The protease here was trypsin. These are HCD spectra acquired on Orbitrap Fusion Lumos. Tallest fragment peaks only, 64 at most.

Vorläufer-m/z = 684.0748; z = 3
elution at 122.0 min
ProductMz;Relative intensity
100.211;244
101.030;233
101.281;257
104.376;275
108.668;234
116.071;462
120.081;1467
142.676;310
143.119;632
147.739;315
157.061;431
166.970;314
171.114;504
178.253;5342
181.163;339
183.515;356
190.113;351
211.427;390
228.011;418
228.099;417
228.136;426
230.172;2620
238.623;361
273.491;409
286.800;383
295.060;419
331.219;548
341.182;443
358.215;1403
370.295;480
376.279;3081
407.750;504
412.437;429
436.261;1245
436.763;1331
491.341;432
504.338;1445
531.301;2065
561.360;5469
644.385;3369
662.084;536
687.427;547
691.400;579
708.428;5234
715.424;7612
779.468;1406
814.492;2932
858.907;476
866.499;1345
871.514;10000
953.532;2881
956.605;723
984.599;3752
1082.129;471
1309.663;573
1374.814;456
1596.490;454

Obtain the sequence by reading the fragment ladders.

The precursor ion (m/z 684.0748, charge 3+) has a neutral mass of 2049.203 Da.

Reading the y ions from the C-terminus, with water plus a proton (19.018) as the start:
y1 376.279: +357.261 = K(+229.16)
y2 504.338: +128.059 = Q
y3 561.360: +57.022 = G
y4 708.428: +147.068 = F
y5 779.468: +71.040 = A
y6 866.499: +87.031 = S
y7 953.532: +87.033 = S
The gap from the last y ion to the whole peptide (MH+) is 1096.68, which corresponds to a gap, left open

The b series is read from the N-terminus and starts from a proton (1.007):
b1 331.219: +330.212 = T with the terminal +229.16
b3 531.301: +200.082 = a gap that could be A + E
b4 644.385: +113.084 = L/I
b5 715.424: +71.039 = A
b6 814.492: +99.068 = V
b7 871.514: +57.022 = G
b8 984.599: +113.085 = L/I

Between the cleavages of b 984.599 and y 953.532, by the precursor mass: 113.09 = L/I

Together the steps give [+229.1629]-T[gap 200.082]LAVGLLSSAFGQK[+229.1629], with each open stretch written as its mass. Each L may be isoleucine.

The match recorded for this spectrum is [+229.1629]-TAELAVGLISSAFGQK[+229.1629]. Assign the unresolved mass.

- AE: calculated 200.080, observed 200.082
The peptide's calculated mass is 2049.188 Da.

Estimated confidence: 99%
Matched peaks: 120.081 = imm(F) | 143.119 = AV-CO internal | 171.114 = AV internal | 228.136 = AVG internal | 230.172 = tag ion | 331.219 = b1 | 376.279 = y1 | 504.338 = y2 | 531.301 = b3 | 561.360 = y3 | 644.385 = b4 | 687.427 = a5 | 691.400 = y4-NH3 | 708.428 = y4 | 715.424 = b5 | 779.468 = y5 | 814.492 = b6 | 866.499 = y6 | 871.514 = b7 | 953.532 = y7 | 956.605 = a8 | 984.599 = b8